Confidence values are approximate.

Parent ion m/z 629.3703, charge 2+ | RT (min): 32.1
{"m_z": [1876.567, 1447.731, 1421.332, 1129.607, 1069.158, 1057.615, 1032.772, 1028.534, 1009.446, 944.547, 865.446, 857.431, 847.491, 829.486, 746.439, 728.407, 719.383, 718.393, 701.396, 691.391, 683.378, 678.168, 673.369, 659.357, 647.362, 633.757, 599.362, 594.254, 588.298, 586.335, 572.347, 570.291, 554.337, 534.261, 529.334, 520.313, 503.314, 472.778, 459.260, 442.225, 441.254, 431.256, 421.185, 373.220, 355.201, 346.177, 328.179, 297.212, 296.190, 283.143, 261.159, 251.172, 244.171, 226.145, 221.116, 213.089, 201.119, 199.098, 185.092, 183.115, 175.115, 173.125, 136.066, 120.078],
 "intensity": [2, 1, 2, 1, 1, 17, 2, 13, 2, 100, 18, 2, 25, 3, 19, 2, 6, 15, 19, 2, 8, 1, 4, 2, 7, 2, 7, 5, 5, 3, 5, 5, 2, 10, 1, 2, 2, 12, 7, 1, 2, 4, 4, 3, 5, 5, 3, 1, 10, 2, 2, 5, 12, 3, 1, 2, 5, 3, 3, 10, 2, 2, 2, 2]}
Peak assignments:
244.17,y2 +PK
373.22,y3 +E
599.36,y5 +IL
746.44,y6 +F
847.49,y7 +T
944.55,y8 +P
472.78,y8²⁺
1057.62,y9 +L
529.33,y9²⁺
201.12,b2 +VT
659.36,b6
355.20,y3-H2O
728.41,y6-H2O
829.49,y7-H2O
520.31,y9-H2O²⁺
183.12,b2-H2O
296.19,b3-H2O
173.13,a2
261.16,internal FI
346.18,internal PTF
459.26,internal LPTF
572.35,internal PTFIL
701.40,internal PTFILE
120.08,imm. F
Candidates, best first:
- VTLPTFILEPK (near certain)
Mods: none; Theoretical neutral mass: 1256.7380 Da; Matched intensity: 63%; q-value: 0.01; Measured neutral mass: 1256.726 Da; Residues whose order the peaks leave open: V1-T2, P10-K11

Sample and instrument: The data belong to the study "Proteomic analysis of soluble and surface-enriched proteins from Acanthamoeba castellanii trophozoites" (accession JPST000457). Sample details: organism: Acanthamoeba castellanii; material: trophozoite cells; method: SDS-PAGE gel bands, nanoESI LC-MS/MS. Peptides were generated by digestion with trypsin.